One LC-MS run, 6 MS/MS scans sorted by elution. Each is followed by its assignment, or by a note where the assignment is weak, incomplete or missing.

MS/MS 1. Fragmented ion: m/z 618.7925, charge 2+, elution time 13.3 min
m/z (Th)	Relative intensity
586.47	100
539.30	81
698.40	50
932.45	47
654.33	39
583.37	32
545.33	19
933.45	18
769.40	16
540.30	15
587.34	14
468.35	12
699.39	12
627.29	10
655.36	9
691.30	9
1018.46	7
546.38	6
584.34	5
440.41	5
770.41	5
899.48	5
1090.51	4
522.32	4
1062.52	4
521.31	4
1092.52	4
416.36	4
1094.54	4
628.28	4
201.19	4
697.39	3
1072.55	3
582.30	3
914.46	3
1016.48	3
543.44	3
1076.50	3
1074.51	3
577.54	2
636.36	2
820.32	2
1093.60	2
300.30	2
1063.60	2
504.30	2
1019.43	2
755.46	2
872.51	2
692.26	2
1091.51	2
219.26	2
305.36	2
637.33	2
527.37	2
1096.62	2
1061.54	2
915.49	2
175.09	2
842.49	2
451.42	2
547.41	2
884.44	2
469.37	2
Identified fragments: 539.30 (y5+), 698.40 (b3+), 654.33 (y6+), 583.37 (b2+), 769.40 (y7+), 540.30 (y5+ 13C), 468.35 (b1+), 699.39 (b3+ 13C), 655.36 (y6+ 13C), 584.34 (b2+ 13C), 440.41 (a1+), 770.41 (y7+ 13C), 899.48 (b6+), 522.32 (y5-NH3+), 1062.52 (b7+), 521.31 (y5-H2O+), 636.36 (y6-H2O+), 1063.60 (b7+ 13C), 755.46 (b4+), 175.09 (y1+), 842.49 (b5+), 469.37 (b1+ 13C)
First choice: [iTRAQ8plex]-YDN[Deamidated]GSGYR (99%)

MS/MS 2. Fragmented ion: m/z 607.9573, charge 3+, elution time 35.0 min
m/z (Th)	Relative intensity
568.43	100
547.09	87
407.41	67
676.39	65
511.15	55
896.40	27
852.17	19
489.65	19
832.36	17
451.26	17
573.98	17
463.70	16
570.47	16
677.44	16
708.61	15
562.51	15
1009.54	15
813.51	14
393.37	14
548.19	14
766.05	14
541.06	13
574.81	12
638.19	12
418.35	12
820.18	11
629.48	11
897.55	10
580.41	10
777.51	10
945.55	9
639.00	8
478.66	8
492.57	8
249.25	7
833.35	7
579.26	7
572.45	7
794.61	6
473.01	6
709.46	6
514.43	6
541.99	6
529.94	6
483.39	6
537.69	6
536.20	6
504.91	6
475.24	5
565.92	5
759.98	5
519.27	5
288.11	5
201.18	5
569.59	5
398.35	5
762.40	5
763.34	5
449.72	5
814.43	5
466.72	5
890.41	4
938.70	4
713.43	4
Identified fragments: 568.43 (b12+++), 407.41 (b4++), 676.39 (b3+), 511.15 (b10+++), 896.40 (y8+), 852.17 (b12++), 573.98 (y10++), 570.47 (b7++), 677.44 (b3+ 13C), 708.61 (b9++), 1009.54 (y9+), 813.51 (b4+), 766.05 (b10++), 638.19 (y11++), 418.35 (b1+), 629.48 (y11-H2O++), 897.55 (y8+ 13C), 492.57 (b6++), 794.61 (b11++), 536.20 (y5+), 814.43 (b4+ 13C)
First choice: [iTRAQ8plex]-LEEHLGRM[Oxidation]EN[Deamidated]GDT (75%)

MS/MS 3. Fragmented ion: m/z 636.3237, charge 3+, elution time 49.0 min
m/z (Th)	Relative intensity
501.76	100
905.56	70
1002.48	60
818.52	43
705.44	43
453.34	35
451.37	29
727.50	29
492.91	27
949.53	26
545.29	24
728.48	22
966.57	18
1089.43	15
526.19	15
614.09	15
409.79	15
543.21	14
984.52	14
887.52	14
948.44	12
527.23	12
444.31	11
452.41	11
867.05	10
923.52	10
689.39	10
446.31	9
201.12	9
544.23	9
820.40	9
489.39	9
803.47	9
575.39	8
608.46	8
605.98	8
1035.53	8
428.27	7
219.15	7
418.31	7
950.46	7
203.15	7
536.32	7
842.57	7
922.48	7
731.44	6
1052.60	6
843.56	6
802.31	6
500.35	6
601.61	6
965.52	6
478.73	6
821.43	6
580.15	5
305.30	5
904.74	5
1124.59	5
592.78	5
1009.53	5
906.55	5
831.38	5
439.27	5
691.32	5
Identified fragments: nothing assigned
First choice: no confident match

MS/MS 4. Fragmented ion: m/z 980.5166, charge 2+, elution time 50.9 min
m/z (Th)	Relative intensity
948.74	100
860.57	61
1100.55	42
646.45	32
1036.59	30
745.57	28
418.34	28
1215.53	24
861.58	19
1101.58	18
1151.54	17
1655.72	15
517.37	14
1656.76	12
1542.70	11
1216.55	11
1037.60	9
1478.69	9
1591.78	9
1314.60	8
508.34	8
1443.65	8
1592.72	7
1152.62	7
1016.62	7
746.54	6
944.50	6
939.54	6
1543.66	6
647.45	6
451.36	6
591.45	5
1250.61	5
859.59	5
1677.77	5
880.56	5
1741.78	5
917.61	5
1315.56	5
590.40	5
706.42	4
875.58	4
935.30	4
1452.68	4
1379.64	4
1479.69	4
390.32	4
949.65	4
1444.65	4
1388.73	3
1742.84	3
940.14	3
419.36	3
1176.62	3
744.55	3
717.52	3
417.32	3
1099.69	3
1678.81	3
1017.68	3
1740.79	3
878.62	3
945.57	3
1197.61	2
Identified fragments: 860.57 (b5+), 1100.55 (y7+), 646.45 (b3+), 745.57 (b4+), 418.34 (b1+), 1215.53 (y8+), 861.58 (b5+ 13C), 1101.58 (y7+ 13C), 517.37 (b2+), 1542.70 (y11+), 1216.55 (y8+ 13C), 1314.60 (y9+), 508.34 (y2+), 1443.65 (y10+), 1016.62 (b7+), 746.54 (b4+ 13C), 944.50 (y5+), 1543.66 (y11+ 13C), 647.45 (b3+ 13C), 451.36 (y1+), 917.61 (b6+), 1315.56 (y9+ 13C), 1452.68 (b10+), 390.32 (a1+), 1444.65 (y10+ 13C), 419.36 (b1+ 13C), 1176.62 (b8+), 717.52 (a4+), 1017.68 (b7+ 13C), 945.57 (y5+ 13C), 1197.61 (y8-H2O+)
First choice: [iTRAQ8plex]-IVEVN[Deamidated]GVC[Carbamidomethyl]M[Oxidation]EGK[iTRAQ8plex] (99%)

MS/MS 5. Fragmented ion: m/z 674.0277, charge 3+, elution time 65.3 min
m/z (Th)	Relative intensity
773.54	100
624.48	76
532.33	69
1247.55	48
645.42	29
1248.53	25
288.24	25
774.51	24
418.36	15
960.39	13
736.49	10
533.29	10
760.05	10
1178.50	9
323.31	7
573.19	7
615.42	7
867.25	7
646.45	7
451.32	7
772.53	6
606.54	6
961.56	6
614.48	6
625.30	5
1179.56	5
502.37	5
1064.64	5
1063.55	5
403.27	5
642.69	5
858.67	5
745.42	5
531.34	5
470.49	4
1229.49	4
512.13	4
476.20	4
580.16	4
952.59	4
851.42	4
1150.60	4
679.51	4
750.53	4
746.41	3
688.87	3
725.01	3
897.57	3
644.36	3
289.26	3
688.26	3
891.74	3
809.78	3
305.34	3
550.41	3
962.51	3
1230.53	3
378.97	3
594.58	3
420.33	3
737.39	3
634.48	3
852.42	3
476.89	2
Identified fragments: 773.54 (b4+), 624.48 (y11++), 532.33 (b2+), 1247.55 (y11+), 645.42 (b3+), 1248.53 (y11+ 13C), 288.24 (y2+), 774.51 (b4+ 13C), 418.36 (b1+), 736.49 (y6+), 533.29 (b2+ 13C), 760.05 (b11++), 646.45 (b3+ 13C), 502.37 (y4+), 1063.55 (y9-H2O+), 403.27 (y3+), 952.59 (y8+), 851.42 (y7+), 1150.60 (y10+), 688.26 (y12++), 737.39 (y6+ 13C), 852.42 (y7+ 13C), 476.89 (y8++)
First choice: [iTRAQ8plex]-LNIQPS[Dehydrated]ETDYAVDIR (60%) or [iTRAQ8plex]-LNIQPSE[Dehydrated]TDYAVDIR (20%)
The site of the modification is ambiguous.

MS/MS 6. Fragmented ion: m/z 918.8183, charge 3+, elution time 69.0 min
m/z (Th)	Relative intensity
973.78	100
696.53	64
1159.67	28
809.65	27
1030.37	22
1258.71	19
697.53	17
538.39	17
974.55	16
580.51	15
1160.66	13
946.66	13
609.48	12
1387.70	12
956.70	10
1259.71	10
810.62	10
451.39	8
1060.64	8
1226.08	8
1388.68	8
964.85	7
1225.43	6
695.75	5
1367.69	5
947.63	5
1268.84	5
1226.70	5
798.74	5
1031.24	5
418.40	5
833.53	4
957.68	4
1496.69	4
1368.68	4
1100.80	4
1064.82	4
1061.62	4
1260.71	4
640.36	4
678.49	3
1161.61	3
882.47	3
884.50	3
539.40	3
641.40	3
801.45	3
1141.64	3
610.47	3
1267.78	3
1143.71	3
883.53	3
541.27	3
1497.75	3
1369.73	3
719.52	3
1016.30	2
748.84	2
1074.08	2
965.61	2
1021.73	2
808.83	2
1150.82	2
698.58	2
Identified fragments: 973.78 (b15++), 696.53 (y4+), 1159.67 (b8+), 809.65 (y5+), 1030.37 (b16++), 1258.71 (b9+), 697.53 (y4+ 13C), 538.39 (y2+), 580.51 (b8++), 1160.66 (b8+ 13C), 946.66 (b6+), 609.48 (y3+), 1387.70 (b10+), 956.70 (y6+), 1259.71 (b9+ 13C), 810.62 (y5+ 13C), 451.39 (y1+), 1060.64 (b7+), 1388.68 (b10+ 13C), 1367.69 (y10+), 947.63 (b6+ 13C), 418.40 (b1+), 833.53 (b5+), 957.68 (y6+ 13C), 1368.68 (y10+ 13C), 1061.62 (b7+ 13C), 678.49 (y4-H2O+), 539.40 (y2+ 13C), 1141.64 (b8-H2O+), 610.47 (y3+ 13C), 1143.71 (b19-H2O++), 719.52 (b4+)
First choice: [iTRAQ8plex]-LGEDNINVVEGN[Ammonia-loss]EQFISASK[iTRAQ8plex] (70%)

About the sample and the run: The sample was obtained from Rattus rattus. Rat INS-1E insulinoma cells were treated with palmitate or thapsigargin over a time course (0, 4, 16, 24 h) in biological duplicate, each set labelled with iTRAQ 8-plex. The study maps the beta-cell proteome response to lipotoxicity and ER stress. Conditions of this sample: material: INS-1E insulinoma cells; strain: INS-1E. enzyme=trypsin. Instrument = LTQ Orbitrap Velos; fragmentation = CID. MS2 resolution: low (0.5 m/z tolerance).